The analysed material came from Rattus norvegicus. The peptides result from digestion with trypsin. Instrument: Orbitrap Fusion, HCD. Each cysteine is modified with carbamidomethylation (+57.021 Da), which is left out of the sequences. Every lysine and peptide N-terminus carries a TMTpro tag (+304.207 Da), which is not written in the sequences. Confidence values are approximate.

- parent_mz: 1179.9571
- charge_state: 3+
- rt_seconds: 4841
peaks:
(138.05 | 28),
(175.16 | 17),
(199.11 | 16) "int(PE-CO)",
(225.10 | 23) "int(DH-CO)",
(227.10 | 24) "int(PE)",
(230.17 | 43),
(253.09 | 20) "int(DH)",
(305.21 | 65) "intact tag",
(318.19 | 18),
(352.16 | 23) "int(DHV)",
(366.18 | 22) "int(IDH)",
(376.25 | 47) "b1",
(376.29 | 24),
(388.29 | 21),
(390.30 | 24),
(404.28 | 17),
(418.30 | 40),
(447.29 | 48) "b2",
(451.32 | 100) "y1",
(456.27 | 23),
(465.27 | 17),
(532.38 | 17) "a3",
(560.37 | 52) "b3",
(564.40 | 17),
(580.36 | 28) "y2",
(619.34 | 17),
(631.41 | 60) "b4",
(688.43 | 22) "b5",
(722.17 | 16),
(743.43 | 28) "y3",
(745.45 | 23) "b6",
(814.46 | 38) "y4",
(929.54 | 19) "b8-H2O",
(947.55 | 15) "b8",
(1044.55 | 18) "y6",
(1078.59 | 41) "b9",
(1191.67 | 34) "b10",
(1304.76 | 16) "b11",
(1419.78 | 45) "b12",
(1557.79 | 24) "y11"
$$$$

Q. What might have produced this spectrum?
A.
1. AALAGGTTMIIDHVVPEPESSLTEAYEK: firm, 99%

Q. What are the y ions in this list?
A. y1, y2, y3, y4, y6 and y11.